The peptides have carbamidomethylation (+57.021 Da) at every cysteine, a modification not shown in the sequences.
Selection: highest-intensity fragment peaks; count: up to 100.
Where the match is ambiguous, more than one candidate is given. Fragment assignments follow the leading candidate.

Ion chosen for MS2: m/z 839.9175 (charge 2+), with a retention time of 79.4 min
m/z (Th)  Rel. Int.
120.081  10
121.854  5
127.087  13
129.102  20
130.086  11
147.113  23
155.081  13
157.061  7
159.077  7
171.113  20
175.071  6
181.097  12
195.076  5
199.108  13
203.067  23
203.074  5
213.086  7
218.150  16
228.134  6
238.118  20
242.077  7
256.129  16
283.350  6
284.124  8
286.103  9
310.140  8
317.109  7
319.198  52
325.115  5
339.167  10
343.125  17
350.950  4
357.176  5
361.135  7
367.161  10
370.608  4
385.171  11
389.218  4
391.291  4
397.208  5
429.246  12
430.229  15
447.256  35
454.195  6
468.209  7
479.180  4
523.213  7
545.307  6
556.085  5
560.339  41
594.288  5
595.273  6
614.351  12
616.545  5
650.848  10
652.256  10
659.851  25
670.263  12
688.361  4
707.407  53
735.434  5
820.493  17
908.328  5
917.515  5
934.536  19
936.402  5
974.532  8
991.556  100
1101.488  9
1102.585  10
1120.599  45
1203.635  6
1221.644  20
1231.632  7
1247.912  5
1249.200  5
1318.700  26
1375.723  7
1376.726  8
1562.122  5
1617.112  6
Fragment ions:
y(1): 147.113
y(2): 218.150
y(3): 319.198
y(4): 447.256
y(5): 560.339
y(6): 707.407
y(7): 820.493
y(8): 934.536
y(9): 991.556
y(10): 1120.599
y(11): 1221.644
y(12): 1318.700
y(12)^2: 659.851
y(13): 1375.723
y(13)^2: 688.361
b(2): 203.067
b(4): 361.135
y(1)-H2O: 129.102
y(1)-NH3: 130.086
y(4)-H2O: 429.246
y(4)-NH3: 430.229
y(8)-NH3: 917.515
y(9)-NH3: 974.532
y(10)-H2O: 1102.585
y(11)-H2O: 1203.635
y(12)-H2O^2: 650.848
b(3)-H2O: 286.103
b(4)-H2O: 343.125
b(7)-H2O: 670.263
b(11)-H2O: 1101.488
a(2): 175.071
internal GP-CO: 127.087
internal GP: 155.081
internal TG: 159.077
internal PT-CO: 171.113
internal PT-H2O: 181.097
internal PT: 199.108
internal NL: 228.134
internal TGP-H2O: 238.118
internal TGP: 256.129
internal TGPT: 357.176
internal GPTE: 385.171
internal FLQ: 389.218
immonium F: 120.081
y(13)+i: 1376.726
Proposed peptides:
#1 SDTGPTEGNLFLQTAK, probability 0.99
Modified residues: none | Calculated monoisotopic mass: 1677.8210 Da | Mass error: -0.3 ppm | Explained intensity: 79% | Cleavages seen: 14 of 15 | Observed mass: 1677.820 Da

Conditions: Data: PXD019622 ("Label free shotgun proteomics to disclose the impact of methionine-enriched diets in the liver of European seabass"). In terms of species, the sample is from Dicentrarchus labrax. Sample details: material: liver; time: 85 days of feeding. The protein sample was treated with trypsin for digestion. For these measurements the instrument was Q Exactive.